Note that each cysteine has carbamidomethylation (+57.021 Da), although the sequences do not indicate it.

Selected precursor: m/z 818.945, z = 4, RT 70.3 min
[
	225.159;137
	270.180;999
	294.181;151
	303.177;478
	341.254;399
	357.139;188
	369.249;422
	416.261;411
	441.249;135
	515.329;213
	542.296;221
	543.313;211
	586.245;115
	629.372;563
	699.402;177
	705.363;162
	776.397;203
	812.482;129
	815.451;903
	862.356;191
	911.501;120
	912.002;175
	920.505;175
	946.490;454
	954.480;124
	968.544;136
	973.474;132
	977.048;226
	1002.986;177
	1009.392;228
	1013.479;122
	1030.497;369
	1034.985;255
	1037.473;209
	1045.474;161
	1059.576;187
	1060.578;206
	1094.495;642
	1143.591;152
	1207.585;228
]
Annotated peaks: 294.181: y2 +FK, 441.249: y3 +F, 542.296: y4 +T, 705.363: y5 +Y, 776.397: y6 +A, 1037.473: y9 +GGM(+15.99), 1094.495: y10 +G, 1207.585: y11 +I, 543.313: b5, 699.402: b7 +GV, 812.482: b8 +I, 920.505: b17++, 977.048: b18++ +L, 973.474: y9-CH4SO, 1030.497: y10-CH4SO, 911.501: b17-H2O++, 270.180: int IGV, 912.002: b17-H2O++ M+1
Putative peptide: VSDKIGVIENLIDKVDTLIIGGGM(+15.99)AYTFFK
Est. probability: 0.90
Calculated monoisotopic mass: 3271.7414 Da
Share of listed intensity explained: 43%
Backbone bonds with an ion: 13 of 29
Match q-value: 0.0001
Source protein: Phosphoglycerate kinase (pgk, A3DBQ0)
Location: 202-231
Taxon: Acetivibrio thermocellus
Observed mass: 3271.751 Da

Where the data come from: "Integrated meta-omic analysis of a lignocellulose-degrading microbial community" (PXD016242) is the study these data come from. Sample details: organism: SEM1b microbial consortium (Ruminiclostridium thermocellum, Coprothermobacter proteolyticus, Methanothermobacter thermautotrophicus and others); material: cells from culture; medium: spruce cellulose medium; time: 13 h. Proteins were cut into peptides with trypsin. Spectra were acquired by HCD fragmentation; the instrument was Q Exactive.